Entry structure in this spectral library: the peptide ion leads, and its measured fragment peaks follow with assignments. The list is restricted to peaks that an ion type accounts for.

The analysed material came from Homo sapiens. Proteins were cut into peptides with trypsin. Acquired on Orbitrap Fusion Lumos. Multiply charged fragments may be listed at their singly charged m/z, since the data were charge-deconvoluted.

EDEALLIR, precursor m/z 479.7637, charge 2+
	84.044 149 (immonium E-H2O)
	86.096 850 (immonium L/I)
	102.055 569 (a1)
	158.093 98 (y1-NH3)
	175.119 562 (y1)
	199.181 150 (LL-CO internal)
	201.087 204 (EA internal)
	217.082 147 (a2)
	227.067 400 (b2-H2O)
	227.176 184 (LL internal)
	245.079 194 (b2)
	271.176 177 (y2-NH3)
	288.204 466 (y2)
	356.110 464 (b3-H2O)
	401.289 1000 (y3)
	514.373 834 (y4)
	585.413 637 (y5)
	696.444 172 (y6-H2O)
	714.458 313 (y6)
Chance of being right: 99%

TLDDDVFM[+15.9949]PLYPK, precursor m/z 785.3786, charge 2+
	129.102 54 (y1-H2O)
	136.076 37 (immonium Y)
	147.113 65 (y1)
	183.150 36 (PL-CO internal)
	187.144 1000 (a2)
	211.145 88 (PL internal)
	215.140 181 (b2)
	226.156 63 (y2-H2O)
	229.119 42 (LD internal)
	244.166 347 (y2)
	295.112 72 (FM[+15.9949] internal)
	330.168 55 (b3)
	346.089 120 (DDD internal)
	358.181 45 (M[+15.9949]PL internal)
	374.208 97 (PLY internal)
	407.230 167 (y3)
	445.158 45 (DDDV internal)
	459.175 34 (LDDD internal)
	505.251 57 (FM[+15.9949]PL internal)
	542.211 40 (b5-H2O)
	560.223 45 (b5)
	617.367 354 (y5)
	700.402 62 (y6-CH4SO)
	764.402 64 (y6)
	847.471 121 (y7-CH4SO)
	911.471 128 (y7)
	946.538 34 (y8-CH4SO)
	1010.534 33 (y8)
	1176.589 75 (y10-CH4SO)
	1240.587 37 (y10)
	1355.616 90 (y11)
Chance of being right: 99%